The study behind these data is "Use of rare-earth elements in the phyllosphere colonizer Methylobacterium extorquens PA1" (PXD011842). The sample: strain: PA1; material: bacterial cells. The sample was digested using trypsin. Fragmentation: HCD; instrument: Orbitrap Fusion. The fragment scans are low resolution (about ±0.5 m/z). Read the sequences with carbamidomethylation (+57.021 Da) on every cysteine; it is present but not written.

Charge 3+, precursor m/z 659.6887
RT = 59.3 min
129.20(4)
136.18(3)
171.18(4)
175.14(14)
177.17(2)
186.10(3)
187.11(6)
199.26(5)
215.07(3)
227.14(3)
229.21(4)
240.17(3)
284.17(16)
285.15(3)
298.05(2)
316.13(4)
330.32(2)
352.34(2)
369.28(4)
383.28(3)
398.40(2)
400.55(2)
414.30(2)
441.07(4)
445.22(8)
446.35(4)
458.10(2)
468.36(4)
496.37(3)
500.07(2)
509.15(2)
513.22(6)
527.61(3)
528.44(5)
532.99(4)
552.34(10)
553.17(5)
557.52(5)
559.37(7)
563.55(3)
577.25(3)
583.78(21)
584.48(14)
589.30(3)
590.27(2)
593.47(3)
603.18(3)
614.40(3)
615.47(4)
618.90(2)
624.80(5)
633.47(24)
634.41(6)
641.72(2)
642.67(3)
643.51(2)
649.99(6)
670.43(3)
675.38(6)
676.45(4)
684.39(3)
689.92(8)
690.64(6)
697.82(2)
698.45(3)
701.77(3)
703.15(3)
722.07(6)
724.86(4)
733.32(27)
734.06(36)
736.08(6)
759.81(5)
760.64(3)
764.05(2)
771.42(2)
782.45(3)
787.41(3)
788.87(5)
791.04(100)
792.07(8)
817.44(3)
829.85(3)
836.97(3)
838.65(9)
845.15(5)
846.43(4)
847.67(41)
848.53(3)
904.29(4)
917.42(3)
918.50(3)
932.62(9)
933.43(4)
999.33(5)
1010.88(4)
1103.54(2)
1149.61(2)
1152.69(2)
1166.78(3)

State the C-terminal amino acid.
Residue: arginine (R).

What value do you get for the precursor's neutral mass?
1976.044 Da, the result of (m/z minus 1.00728) times 3.

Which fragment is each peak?
  175.14 y1
  583.78 y11^2
  633.47 y12^2
  733.32 y14^2
  791.04 y15^2
  847.67 y16^2
  932.62 y18^2
  171.18 b2
  284.17 b3
  838.65 y16-H2O^2

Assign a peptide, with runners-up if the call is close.
LGIIDSIVPEATGGAHRDR 99%

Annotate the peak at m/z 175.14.
At m/z 175.14 the ion is y1, which denotes the last residue (R), charge 1+.

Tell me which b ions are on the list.
b2 and b3.

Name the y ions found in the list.
y1, y11, y12, y14, y15, y16 and y18.